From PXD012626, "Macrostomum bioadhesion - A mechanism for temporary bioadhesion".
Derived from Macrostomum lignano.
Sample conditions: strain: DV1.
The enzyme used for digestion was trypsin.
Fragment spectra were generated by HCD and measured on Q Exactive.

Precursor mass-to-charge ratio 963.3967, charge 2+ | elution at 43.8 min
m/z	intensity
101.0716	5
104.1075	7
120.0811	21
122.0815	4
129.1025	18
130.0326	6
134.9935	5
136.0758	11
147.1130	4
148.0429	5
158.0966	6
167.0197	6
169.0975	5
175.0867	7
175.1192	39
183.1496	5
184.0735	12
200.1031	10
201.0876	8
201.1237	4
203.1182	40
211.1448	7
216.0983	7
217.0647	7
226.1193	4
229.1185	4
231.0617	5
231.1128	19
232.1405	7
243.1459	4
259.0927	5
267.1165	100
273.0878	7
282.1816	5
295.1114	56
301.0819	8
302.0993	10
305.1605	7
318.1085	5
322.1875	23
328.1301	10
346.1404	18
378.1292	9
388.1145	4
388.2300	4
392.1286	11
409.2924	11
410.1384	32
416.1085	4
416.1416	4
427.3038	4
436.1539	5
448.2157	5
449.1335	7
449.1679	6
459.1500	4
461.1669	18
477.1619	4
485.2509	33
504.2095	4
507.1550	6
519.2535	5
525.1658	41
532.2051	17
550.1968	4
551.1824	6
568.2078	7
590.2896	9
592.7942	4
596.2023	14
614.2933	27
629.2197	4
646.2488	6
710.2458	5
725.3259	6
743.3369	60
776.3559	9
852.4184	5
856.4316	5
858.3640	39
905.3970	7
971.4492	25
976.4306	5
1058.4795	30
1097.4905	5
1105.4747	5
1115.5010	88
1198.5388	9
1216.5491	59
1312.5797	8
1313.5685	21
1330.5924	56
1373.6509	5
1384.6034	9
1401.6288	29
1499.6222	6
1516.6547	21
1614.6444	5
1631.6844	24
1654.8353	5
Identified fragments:
175.12: y1
322.19: y2
485.25: y3
614.29: y4
743.34: y5
858.36: y6
971.45: y7
1058.48: y8
1115.50: y9
1216.55: y10
1330.59: y11
1401.63: y12
1516.65: y13
1631.68: y14
295.11: b2
410.14: b3
525.17: b4
596.20: b5
710.25: b6
305.16: y2-NH3
725.33: y5-H2O
1097.49: y9-H2O
1198.54: y10-H2O
1312.58: y11-H2O
1313.57: y11-NH3
1384.60: y12-NH3
1499.62: y13-NH3
1614.64: y14-NH3
231.11: b2-CH4SO
346.14: b3-CH4SO
392.13: b3-H2O
461.17: b4-CH4SO
507.16: b4-H2O
532.21: b5-CH4SO
646.25: b6-CH4SO
267.12: a2
568.21: a5
201.12: int. SL
216.10: int. NT
229.12: int. LD
231.06: int. DD
259.09: int. EE
302.10: int. DDA
378.13: int. FDD
416.14: int. DDAN
449.17: int. FDDA
120.08: immonium F
136.08: immonium Y
First choice: M[Oxidation]FDDANTGSLDEEYFR, probability 0.99
Formula: C82H116N20O32S
Calculated monoisotopic mass: 1924.7785 Da
Precursor error: +0.2 ppm
Residues whose order the peaks leave open: M1-F2